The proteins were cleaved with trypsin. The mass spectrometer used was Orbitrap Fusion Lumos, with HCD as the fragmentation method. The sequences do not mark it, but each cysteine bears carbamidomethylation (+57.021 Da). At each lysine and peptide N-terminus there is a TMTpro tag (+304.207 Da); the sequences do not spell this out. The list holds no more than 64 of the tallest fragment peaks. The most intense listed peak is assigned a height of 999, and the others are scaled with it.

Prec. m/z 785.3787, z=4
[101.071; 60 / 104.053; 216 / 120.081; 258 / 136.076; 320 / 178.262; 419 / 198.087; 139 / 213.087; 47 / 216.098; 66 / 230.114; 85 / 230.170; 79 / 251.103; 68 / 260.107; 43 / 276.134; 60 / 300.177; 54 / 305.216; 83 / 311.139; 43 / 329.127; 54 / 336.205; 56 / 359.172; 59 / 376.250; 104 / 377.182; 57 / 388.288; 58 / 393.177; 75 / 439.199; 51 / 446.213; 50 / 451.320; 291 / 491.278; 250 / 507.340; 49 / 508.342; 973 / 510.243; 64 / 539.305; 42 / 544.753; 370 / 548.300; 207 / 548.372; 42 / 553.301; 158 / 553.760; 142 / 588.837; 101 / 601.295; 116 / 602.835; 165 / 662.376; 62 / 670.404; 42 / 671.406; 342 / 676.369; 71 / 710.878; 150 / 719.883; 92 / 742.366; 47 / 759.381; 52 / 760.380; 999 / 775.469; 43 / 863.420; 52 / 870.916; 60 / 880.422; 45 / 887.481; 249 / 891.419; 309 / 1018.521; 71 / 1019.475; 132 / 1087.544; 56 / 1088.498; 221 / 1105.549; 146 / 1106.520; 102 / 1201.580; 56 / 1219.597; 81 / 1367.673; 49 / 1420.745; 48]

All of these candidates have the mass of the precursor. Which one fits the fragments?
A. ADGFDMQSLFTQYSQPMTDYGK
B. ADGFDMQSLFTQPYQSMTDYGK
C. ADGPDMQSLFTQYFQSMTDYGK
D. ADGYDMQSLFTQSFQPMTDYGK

C fits best.

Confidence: 99%
Annotation: imm Q at 101.07 | imm M at 104.05 | imm F at 120.08 | imm Y at 136.08 | int(QS-18) at 198.09 | int(PD) at 213.09 | int(QS) at 216.10 | int(TQ) at 230.11 | int(MQ) at 260.11 | int(FQ) at 276.13 | whole tag at 305.22 | int(YF) at 311.14 | y3^2 at 336.21 | int(FTQ-18) at 359.17 | b1 at 376.25 | int(FTQ) at 377.18 | int(TQY) at 393.18 | int(QYF) at 439.20 | y1 at 451.32 | b2 at 491.28 | y2 at 508.34 | b3 at 548.30 | y3 at 671.41 | b5-18 at 742.37 | b5 at 760.38 | a6 at 863.42 | y5 at 887.48 | b6 at 891.42 | y6 at 1018.52 | b7 at 1019.48 | y7-18 at 1087.54 | b8-18 at 1088.50 | y7 at 1105.55 | b8 at 1106.52 | b9-18 at 1201.58 | b9 at 1219.60